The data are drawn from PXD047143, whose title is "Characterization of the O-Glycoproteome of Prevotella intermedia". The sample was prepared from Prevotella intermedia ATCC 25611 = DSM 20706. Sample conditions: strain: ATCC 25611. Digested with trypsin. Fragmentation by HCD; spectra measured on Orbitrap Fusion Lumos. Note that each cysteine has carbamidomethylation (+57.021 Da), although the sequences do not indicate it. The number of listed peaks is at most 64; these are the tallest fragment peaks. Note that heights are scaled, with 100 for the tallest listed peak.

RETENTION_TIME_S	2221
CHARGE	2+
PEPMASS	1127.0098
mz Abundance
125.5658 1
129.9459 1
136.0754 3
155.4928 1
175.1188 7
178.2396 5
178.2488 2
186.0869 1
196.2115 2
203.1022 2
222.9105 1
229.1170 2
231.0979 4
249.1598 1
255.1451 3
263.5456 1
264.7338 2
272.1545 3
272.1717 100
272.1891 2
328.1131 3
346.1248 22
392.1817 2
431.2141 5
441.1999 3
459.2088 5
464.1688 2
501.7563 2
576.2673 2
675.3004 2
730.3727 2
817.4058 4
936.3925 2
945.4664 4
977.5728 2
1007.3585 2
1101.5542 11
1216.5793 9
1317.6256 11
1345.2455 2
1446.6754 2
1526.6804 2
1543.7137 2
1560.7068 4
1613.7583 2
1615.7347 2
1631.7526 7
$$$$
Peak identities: Y immonium 136.0754, y(1) 175.1188, internal AN 186.0869, a(2) 203.1022, internal DL 229.1170, b(2) 231.0979, y(2)-17 255.1451, y(2) 272.1717, b(3)-18 328.1131, b(3) 346.1248, internal DLY 392.1817, a(4) 431.2141, b(4)-18 441.1999, b(4) 459.2088, b(6)-18 675.3004, y(6) 730.3727, y(7) 817.4058, b(8) 936.3925, y(8) 945.4664, y(10) 1101.5542, y(11) 1216.5793, y(12) 1317.6256, y(13) 1446.6754, y(14) 1560.7068, y(15) 1631.7526
Ranked matches:
- TEDLYANETN[+0.9840]GVQSTELDPR	almost certain
Modifications: deamidation on N10
Molecular formula: C93H145N25O40
Calculated mass: 2252.0081 Da
Intensity explained: 84%
Bonds covered: 14 of 19
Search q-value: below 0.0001